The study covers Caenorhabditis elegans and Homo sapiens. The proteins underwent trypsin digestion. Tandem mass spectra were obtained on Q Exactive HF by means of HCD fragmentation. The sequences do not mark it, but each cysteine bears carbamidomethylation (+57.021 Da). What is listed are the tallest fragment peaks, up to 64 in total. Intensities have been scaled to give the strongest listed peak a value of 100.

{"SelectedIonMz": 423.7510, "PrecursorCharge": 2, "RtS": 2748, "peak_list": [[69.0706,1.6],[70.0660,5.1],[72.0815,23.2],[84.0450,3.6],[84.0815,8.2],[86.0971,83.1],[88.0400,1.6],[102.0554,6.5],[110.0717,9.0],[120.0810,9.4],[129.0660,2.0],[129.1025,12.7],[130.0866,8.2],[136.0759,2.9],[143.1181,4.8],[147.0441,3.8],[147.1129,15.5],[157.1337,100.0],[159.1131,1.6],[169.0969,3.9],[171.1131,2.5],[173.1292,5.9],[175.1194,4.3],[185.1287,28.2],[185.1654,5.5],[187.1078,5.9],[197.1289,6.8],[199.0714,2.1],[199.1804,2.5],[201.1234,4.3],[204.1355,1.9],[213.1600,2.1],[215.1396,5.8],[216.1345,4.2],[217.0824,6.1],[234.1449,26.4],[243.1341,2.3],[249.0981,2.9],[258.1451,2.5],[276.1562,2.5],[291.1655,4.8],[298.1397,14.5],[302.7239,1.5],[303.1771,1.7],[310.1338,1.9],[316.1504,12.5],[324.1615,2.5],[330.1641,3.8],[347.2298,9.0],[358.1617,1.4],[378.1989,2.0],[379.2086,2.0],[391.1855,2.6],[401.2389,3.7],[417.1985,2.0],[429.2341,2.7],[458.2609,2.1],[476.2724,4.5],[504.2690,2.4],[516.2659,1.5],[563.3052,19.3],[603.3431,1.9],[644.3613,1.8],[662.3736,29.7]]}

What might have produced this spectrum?
AIVSEISK (prob. 99%)

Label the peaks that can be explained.
72.0815 = imm V; 84.0450 = imm E-H2O; 84.0815 = imm K-NH3; 86.0971 = imm L/I; 102.0554 = imm E; 129.1025 = y1-H2O; 130.0866 = y1-NH3; 147.1129 = y1; 157.1337 = a2; 159.1131 = int(VS-CO); 169.0969 = int(VS-H2O); 173.1292 = int(IS-CO); 185.1287 = b2; 185.1654 = int(IV-CO); 187.1078 = int(VS); 199.0714 = int(SE-H2O); 201.1234 = int(IS); 213.1600 = int(IV); 215.1396 = int(EI-CO); 216.1345 = y2-H2O; 217.0824 = int(SE); 234.1449 = y2; 243.1341 = int(EI); 298.1397 = int(VSE-H2O); 316.1504 = int(VSE); 330.1641 = int(SEI); 347.2298 = y3; 417.1985 = int(SEIS); 429.2341 = int(IVSE); 458.2609 = y4-H2O; 476.2724 = y4; 563.3052 = y5; 644.3613 = y6-H2O; 662.3736 = y6